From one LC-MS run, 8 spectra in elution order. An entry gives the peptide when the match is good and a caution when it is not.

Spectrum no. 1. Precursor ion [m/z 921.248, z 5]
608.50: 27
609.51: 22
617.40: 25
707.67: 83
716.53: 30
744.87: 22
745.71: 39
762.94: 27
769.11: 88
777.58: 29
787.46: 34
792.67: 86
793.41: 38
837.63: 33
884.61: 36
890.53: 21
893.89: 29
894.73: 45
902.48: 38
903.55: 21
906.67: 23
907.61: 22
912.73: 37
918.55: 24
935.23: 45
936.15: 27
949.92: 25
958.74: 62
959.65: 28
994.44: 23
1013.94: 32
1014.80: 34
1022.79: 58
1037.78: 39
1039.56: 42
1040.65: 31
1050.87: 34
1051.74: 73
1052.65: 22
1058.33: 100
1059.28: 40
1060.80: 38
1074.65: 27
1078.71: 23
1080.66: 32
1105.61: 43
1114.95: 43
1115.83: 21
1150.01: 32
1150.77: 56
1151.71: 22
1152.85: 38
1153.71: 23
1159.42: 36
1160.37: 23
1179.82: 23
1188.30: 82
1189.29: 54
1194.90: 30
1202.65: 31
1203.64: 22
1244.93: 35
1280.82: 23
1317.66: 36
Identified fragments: -
Putative peptide: no confident match
Neutral mass: 4601.204 Da

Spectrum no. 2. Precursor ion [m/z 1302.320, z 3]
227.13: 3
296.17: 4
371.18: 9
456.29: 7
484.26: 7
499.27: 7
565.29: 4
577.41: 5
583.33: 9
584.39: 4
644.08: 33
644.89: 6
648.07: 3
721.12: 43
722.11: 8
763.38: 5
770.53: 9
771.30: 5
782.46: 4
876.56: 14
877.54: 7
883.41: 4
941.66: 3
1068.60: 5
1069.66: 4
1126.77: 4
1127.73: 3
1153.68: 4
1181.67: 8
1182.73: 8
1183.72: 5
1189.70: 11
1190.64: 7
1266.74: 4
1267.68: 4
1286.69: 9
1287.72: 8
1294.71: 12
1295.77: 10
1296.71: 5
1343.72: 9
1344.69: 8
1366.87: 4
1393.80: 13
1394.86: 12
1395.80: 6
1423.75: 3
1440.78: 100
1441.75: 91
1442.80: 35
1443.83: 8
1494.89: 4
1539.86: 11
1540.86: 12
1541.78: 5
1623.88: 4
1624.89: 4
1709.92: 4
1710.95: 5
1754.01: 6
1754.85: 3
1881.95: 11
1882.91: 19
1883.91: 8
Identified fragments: 577.41 is y5, 763.38 is y7, 876.56 is y8, 1189.70 is y11, 1286.69 is y12, 644.08 is y12^2+, 1343.72 is y13, 1440.78 is y14, 721.12 is y14^2+, 1539.86 is y15, 770.53 is y15^2+, 1709.92 is y17, 499.27 is b5, 782.46 is b7, 883.41 is b8, 1068.60 is b10, 1181.67 is b11, 1294.71 is b12, 648.07 is b12^2+, 1393.80 is b13, 1494.89 is b14, 1623.88 is b15, 1881.95 is b17, 941.66 is b17^2+, 1126.77 is b21^2+, 1423.75 is y14-NH3, 227.13 is b2-NH3, 1153.68 is a11, 1266.74 is a12, 877.54 is y8 M+1, 1069.66 is b10 M+1, 1190.64 is y11 M+1, 1287.72 is y12 M+1, 1295.77 is b12 M+1, 1344.69 is y13 M+1, 1394.86 is b13 M+1, 1441.75 is y14 M+1, 1540.86 is y15 M+1, 1624.89 is b15 M+1, 1710.95 is y17 M+1
Putative peptide: SRPSAPWTGQIIVTEEEPSEGIVPGPPTDLSVTEATR via the M+1 peak [0.20]; else SRPSAPWTGQ[+0.9840]IIVTEEEPSEGIVPGPPTDLSVTEATR [0.20]
A deamidated peptide is hard to tell from a heavier isotope of the unmodified one.
Neutral mass: 3903.938 Da (M+1 peak)

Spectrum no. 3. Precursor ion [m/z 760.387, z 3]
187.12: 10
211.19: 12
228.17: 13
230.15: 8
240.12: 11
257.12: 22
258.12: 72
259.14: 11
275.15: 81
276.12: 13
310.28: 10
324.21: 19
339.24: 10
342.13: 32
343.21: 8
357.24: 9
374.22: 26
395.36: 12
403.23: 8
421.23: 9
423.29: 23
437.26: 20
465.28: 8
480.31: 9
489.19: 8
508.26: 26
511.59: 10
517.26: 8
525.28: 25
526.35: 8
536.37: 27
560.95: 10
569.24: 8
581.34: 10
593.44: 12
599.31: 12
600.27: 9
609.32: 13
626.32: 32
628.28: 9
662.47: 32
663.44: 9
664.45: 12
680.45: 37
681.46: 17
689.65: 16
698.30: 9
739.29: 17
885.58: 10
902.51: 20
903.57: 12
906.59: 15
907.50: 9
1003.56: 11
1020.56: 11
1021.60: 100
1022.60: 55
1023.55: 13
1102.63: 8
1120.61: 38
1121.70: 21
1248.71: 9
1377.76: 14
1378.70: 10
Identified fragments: 275.15 is y2, 374.22 is y3, 525.28 is y4, 626.32 is y5, 739.29 is y6, 902.51 is y7, 310.28 is b3, 423.29 is b4, 536.37 is b5, 593.44 is b6, 680.45 is b7, 906.59 is b9, 1021.60 is b10, 511.59 is b10^2+, 1120.61 is b11, 560.95 is b11^2+, 1248.71 is b12, 1377.76 is b13, 689.65 is b13^2+, 258.12 is y2-NH3, 357.24 is y3-NH3, 508.26 is y4-NH3, 662.47 is b7-H2O, 1102.63 is b11-H2O, 395.36 is a4, 526.35 is y4 M+1, 663.44 is b7-H2O M+1, 681.46 is b7 M+1, 903.57 is y7 M+1, 907.50 is b9 M+1, 1022.60 is b10 M+1, 1121.70 is b11 M+1, 1378.70 is b13 M+1
Putative peptide: VPLILGSPEDVQEYLTC[+47.9847]VQK [0.85]
Theoretical neutral mass: 2278.1403 Da | Matched intensity: 69% | Bond coverage: 15 of 19 | Species: Homo sapiens | Neutral mass: 2278.139 Da | Residues the ladder does not order: V1-L3, P8-E9, Q19-K20

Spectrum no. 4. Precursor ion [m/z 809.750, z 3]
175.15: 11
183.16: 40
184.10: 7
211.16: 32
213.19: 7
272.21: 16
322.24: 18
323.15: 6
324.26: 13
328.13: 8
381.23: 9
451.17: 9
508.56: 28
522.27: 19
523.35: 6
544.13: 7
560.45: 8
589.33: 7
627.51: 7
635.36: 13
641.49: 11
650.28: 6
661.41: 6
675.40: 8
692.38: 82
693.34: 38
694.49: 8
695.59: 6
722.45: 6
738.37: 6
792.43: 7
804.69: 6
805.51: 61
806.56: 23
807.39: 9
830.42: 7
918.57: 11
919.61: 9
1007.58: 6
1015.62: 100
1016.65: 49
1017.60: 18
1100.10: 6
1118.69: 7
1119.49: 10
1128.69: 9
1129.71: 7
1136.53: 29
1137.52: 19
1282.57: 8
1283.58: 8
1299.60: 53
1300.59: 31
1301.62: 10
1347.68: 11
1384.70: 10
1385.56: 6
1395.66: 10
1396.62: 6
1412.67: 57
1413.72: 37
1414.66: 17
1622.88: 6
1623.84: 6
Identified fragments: 175.15 is y1, 322.24 is y2, 451.17 is y3, 522.27 is y4, 635.36 is y5, 692.38 is y6, 805.51 is y7, 918.57 is y8, 1015.62 is y9, 508.56 is y9^2+, 1128.69 is y10, 213.19 is b2, 1007.58 is b9, 1136.53 is b10, 1299.60 is b11, 650.28 is b11^2+, 1412.67 is b12, 1622.88 is b14, 675.40 is y6-NH3, 738.37 is b7-H2O, 1119.49 is b10-NH3, 1282.57 is b11-NH3, 641.49 is b11-H2O^2+, 1395.66 is b12-NH3, 1384.70 is a12, 523.35 is y4 M+1, 693.34 is y6 M+1, 806.56 is y7 M+1, 919.61 is y8 M+1, 1016.65 is y9 M+1, 1129.71 is y10 M+1, 1137.52 is b10 M+1, 1283.58 is b11-NH3 M+1, 1300.59 is b11 M+1, 1396.62 is b12-NH3 M+1, 1413.72 is b12 M+1, 1623.84 is b14 M+1
Putative peptide: [+27.9949]-IANDNSLNHEYLPILGLAEFR [0.65]
Neutral mass: 2426.228 Da

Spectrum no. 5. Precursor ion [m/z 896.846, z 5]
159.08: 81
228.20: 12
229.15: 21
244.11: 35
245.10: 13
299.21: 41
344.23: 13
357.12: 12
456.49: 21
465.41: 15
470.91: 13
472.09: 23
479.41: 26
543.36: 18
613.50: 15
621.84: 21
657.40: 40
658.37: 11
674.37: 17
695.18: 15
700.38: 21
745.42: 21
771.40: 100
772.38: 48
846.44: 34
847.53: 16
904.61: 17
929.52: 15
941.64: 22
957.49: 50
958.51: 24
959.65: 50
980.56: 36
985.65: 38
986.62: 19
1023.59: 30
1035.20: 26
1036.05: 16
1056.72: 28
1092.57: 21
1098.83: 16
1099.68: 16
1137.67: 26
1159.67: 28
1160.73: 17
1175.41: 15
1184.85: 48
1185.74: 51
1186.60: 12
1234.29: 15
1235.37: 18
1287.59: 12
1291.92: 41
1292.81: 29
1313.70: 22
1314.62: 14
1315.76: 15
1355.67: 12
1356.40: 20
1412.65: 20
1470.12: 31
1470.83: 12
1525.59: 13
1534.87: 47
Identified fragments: 674.37 is y5, 745.42 is y6, 846.44 is y7, 959.65 is y8, 1159.67 is y10, 1287.59 is y11, 695.18 is y12^2+, 985.65 is y17^2+, 1035.20 is y18^2+, 1184.85 is y20^2+, 1234.29 is y21^2+, 1291.92 is y22^2+, 1355.67 is y23^2+, 1470.12 is y25^2+, 980.56 is y25^3+, 1023.59 is y26^3+, 228.20 is b2, 299.21 is b3, 543.36 is b5, 657.40 is b6, 771.40 is b7, 957.49 is b8, 479.41 is b8^2+, 1185.74 is b10, 621.84 is b11^2+, 1313.70 is b12, 1056.72 is b19^2+, 929.52 is a8, 1412.65 is b13 or y24^2+, 159.08 is immonium W, 658.37 is b6 M+1, 772.38 is b7 M+1, 847.53 is y7 M+1, 958.51 is b8 M+1, 1160.73 is y10 M+1, 1186.60 is b10 M+1, 1314.62 is b12 M+1
Putative peptide: RAAPFNNWLDGAVEDLQDVWLVHSVEETQSLLTAHDQFK via the M+1 peak [0.85]
Theoretical neutral mass: 4478.1931 Da | Matched intensity: 68% | Bond coverage: 24 of 38 | Species: Homo sapiens | Neutral mass: 4479.194 Da (M+1 peak) | Residues the ladder does not order: R1-A2, P4-F5, L9-D10, D15-L16, W20-L21, H23-E27, S30-L31, H35-K39

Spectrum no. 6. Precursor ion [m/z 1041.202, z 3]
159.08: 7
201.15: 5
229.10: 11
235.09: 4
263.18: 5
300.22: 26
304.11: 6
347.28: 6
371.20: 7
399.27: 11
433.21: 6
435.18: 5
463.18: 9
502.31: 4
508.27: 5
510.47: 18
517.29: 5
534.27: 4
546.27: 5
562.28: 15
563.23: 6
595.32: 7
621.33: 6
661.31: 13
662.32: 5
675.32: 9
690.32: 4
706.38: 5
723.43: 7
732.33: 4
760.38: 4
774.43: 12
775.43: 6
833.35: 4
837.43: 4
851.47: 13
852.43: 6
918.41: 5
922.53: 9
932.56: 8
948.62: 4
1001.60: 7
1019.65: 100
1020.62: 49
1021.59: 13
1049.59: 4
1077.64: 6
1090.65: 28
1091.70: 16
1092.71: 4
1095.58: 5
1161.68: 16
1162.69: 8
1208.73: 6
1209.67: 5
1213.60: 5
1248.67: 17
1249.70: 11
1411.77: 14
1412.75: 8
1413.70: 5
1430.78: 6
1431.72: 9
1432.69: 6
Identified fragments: 347.28 is y3, 595.32 is y5, 723.43 is y6, 851.47 is y8, 922.53 is y9, 1019.65 is y10, 510.47 is y10^2+, 1090.65 is y11, 1161.68 is y12, 1248.67 is y13, 1411.77 is y14, 229.10 is b2, 300.22 is b3, 399.27 is b4, 562.28 is b5, 661.31 is b6, 774.43 is b7, 932.56 is b9, 1095.58 is b10, 1208.73 is b11, 1001.60 is y10-H2O, 1077.64 is b10-H2O, 201.15 is a2, 159.08 is immonium W, 563.23 is b5 M+1, 662.32 is b6 M+1, 775.43 is b7 M+1, 852.43 is y8 M+1, 1020.62 is y10 M+1, 1091.70 is y11 M+1, 1162.69 is y12 M+1, 1209.67 is b11 M+1, 1249.70 is y13 M+1, 1412.75 is y14 M+1
Putative peptide: VEAVYVLGTYLWTDVYSAAPAGAQTFSLK via the M+1 peak [0.90]
Theoretical neutral mass: 3119.5856 Da | Matched intensity: 74% | Bond coverage: 19 of 28 | Species: Homo sapiens | Neutral mass: 3120.584 Da (M+1 peak) | Residues the ladder does not order: V1-E2, G8-T9, W12-V15, G22-A23, T25-F26, S27-K29

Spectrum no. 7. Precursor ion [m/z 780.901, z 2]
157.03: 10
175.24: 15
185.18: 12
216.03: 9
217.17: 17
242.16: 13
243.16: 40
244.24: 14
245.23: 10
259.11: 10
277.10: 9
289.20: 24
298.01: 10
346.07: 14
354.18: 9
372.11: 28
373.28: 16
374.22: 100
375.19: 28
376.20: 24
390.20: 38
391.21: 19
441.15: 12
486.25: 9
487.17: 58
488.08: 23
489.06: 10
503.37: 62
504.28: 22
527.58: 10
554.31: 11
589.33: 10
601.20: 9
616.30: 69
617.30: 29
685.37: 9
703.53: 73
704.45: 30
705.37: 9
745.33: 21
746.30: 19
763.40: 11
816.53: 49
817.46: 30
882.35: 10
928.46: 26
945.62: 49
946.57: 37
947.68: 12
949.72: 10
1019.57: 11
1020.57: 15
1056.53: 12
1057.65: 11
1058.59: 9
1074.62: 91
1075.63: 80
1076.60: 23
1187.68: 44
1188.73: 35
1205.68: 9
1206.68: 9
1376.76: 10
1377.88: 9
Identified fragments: 175.24 is y1, 289.20 is y2, 390.20 is y3, 503.37 is y4, 703.53 is y6, 816.53 is y7, 945.62 is y8, 1074.62 is y9, 1187.68 is y10, 243.16 is b2, 374.22 is b3, 487.17 is b4, 616.30 is b5, 745.33 is b6, 486.25 is y4-NH3, 375.19 is b3 M+1, 488.08 is b4 M+1, 504.28 is y4 M+1, 617.30 is b5 M+1, 704.45 is y6 M+1, 817.46 is y7 M+1, 946.57 is y8 M+1, 1188.73 is y10 M+1
Putative peptide: [+27.9949]-DVMLEELSLLTNR [0.90]
Theoretical neutral mass: 1559.7865 Da | Matched intensity: 62% | Bond coverage: 10 of 12 | Species: Homo sapiens | Neutral mass: 1559.787 Da | Residues the ladder does not order: D1-V2, S8-L9

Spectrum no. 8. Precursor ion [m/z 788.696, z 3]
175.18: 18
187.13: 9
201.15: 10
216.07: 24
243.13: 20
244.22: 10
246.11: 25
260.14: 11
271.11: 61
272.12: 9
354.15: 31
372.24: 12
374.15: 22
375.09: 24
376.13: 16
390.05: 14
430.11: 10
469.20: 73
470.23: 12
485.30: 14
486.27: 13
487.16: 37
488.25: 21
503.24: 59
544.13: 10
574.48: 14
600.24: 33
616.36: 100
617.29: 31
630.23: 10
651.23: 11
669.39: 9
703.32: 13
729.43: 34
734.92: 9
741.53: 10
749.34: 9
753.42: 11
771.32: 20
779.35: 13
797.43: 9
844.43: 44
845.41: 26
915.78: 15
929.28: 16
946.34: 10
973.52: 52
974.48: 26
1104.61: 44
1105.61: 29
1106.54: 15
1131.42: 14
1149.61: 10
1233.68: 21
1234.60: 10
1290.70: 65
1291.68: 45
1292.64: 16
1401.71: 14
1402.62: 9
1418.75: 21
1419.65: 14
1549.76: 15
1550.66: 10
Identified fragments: 175.18 is y1, 246.11 is y2, 375.09 is y3, 503.24 is y4, 616.36 is y5, 729.43 is y6, 844.43 is y7, 973.52 is y8, 1104.61 is y9, 1233.68 is y10, 1290.70 is y11, 1418.75 is y12, 1549.76 is y13, 271.11 is b2, 372.24 is b3, 487.16 is b4, 600.24 is b5, 946.34 is b8, 1131.42 is b10, 485.30 is y4-H2O, 354.15 is b3-H2O, 469.20 is b4-H2O, 669.39 is b6-H2O, 797.43 is b7-H2O, 243.13 is a2, 470.23 is b4-H2O M+1, 845.41 is y7 M+1, 974.48 is y8 M+1, 1105.61 is y9 M+1, 1234.60 is y10 M+1, 1291.68 is y11 M+1, 1419.65 is y12 M+1, 1550.66 is y13 M+1
Putative peptide: [+27.9949]-LETDISQMQGEMEDILQEAR [0.80]
Neutral mass: 2363.066 Da

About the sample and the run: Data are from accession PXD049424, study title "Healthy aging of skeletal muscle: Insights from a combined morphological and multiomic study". The sample was taken from Homo sapiens. Sample conditions: material: skeletal muscle biopsy; clinical group: healthy (no neuromuscular disorder); extract: whole tissue protein lysate, tryptic digest. Proteins were proteolysed with trypsin. Fragmentation: HCD; instrument: Orbitrap Fusion Lumos. Fragments were measured at unit resolution, so match them within 0.5 m/z.